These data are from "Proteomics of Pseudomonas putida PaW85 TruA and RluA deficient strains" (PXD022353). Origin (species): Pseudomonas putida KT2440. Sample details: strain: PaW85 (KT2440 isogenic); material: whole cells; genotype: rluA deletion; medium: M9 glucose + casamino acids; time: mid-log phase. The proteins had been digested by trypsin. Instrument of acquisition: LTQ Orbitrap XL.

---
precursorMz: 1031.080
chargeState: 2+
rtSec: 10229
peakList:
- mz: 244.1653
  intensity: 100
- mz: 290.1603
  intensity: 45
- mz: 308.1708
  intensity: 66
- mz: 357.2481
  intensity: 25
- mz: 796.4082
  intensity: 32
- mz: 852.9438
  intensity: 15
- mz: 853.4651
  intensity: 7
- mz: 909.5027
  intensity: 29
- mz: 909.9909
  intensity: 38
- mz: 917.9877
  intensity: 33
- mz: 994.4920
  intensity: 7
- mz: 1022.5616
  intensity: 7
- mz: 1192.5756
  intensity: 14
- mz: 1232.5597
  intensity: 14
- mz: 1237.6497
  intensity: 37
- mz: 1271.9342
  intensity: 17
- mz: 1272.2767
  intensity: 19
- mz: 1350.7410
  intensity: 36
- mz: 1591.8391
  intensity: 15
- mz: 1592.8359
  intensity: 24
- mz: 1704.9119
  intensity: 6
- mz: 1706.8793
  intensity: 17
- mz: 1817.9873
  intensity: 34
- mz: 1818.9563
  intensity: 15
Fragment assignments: 244.1653 is y2 +PK, 357.2481 is y3 +L, 1237.6497 is y10, 1350.7410 is y11 +I, 1592.8359 is y13 +NQ, 1706.8793 is y14 +N, 917.9877 is y15++ +K, 1591.8391 is b13, 796.4082 is b13++, 1704.9119 is b14 +L, 852.9438 is b14++, 1817.9873 is b15 +L, 909.5027 is b15++, 1022.5616 is prec-NH3++
Candidate sequences:
#1 IIKNNQIVDETWHLLPK [85%]
#2 IIKNNQLVDETWHLLPK [15%]
Mods: none | Explained intensity: 63% | Bonds covered: 8 of 16 | Organism: Pseudomonas putida | Measured neutral mass: 2060.145 Da